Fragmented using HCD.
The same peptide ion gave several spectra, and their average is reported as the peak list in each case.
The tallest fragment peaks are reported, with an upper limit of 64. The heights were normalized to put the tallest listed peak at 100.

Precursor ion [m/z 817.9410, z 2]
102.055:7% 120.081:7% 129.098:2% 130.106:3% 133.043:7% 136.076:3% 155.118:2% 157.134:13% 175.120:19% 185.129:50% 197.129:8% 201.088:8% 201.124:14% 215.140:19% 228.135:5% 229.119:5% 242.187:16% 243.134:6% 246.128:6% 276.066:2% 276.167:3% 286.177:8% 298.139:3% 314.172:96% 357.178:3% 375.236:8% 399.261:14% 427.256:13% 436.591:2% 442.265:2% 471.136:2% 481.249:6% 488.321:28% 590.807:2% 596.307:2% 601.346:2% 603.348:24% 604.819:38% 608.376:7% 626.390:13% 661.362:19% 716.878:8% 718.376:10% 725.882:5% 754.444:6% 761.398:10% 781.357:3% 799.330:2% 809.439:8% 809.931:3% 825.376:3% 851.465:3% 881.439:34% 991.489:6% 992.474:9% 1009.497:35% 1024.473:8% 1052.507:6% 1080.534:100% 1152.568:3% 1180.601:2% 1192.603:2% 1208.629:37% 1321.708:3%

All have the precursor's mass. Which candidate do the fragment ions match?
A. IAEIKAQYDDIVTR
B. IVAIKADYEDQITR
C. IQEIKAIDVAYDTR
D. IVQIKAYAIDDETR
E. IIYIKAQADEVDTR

It's A: IAEIKAQYDDIVTR.

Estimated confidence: 99%
Peak assignments: 102.06 -> E immonium | 136.08 -> Y immonium | 157.13 -> a2 | 175.12 -> y1 | 185.13 -> b2 | 201.09 -> internal AE | 201.12 -> internal VT | 215.14 -> internal EI-CO | 229.12 -> internal DI | 242.19 -> internal IK | 243.13 -> internal EI | 276.17 -> y2 | 286.18 -> a3 | 314.17 -> b3 | 375.24 -> y3 | 399.26 -> a4 | 427.26 -> b4 | 442.27 -> internal AEIK | 488.32 -> y4 | 596.31 -> y10-NH3^2 | 603.35 -> y5 | 604.82 -> y10^2 | 608.38 -> b6-H2O | 626.39 -> b6 | 661.36 -> y11^2 | 716.88 -> y12-H2O^2 | 718.38 -> y6 | 725.88 -> y12^2 | 754.44 -> b7 | 761.40 -> y13^2 | 881.44 -> y7 | 991.49 -> y8-H2O | 992.47 -> y8-NH3 | 1009.50 -> y8 | 1080.53 -> y9 | 1208.63 -> y10 | 1321.71 -> y11